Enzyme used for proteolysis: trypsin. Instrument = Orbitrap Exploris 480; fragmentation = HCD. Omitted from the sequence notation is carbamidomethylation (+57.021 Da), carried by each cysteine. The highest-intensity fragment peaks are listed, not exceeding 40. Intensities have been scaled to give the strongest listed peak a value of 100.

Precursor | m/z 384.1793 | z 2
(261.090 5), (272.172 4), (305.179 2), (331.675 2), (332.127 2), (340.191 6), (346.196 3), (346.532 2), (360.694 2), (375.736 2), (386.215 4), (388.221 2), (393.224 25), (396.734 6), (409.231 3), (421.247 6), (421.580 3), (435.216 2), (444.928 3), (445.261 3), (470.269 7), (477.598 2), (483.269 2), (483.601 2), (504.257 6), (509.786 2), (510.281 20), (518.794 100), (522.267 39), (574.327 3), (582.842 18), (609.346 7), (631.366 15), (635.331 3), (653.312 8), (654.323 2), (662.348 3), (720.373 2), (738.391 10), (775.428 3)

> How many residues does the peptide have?
Number of residues: 7.

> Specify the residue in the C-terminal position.
Arginine (R)

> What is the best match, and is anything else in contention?
- GGMEFAR, probable

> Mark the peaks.
- 393.224: y3
- 504.257: y4-H2O
- 522.267: y4
- 653.312: y5
Further peaks fit a co-eluting peptide: VIAMEVTHPR, charge 3, m/z 384.88; its peaks: y2 272.172, y3 409.231, y4 510.281, y5 609.346, y6 738.391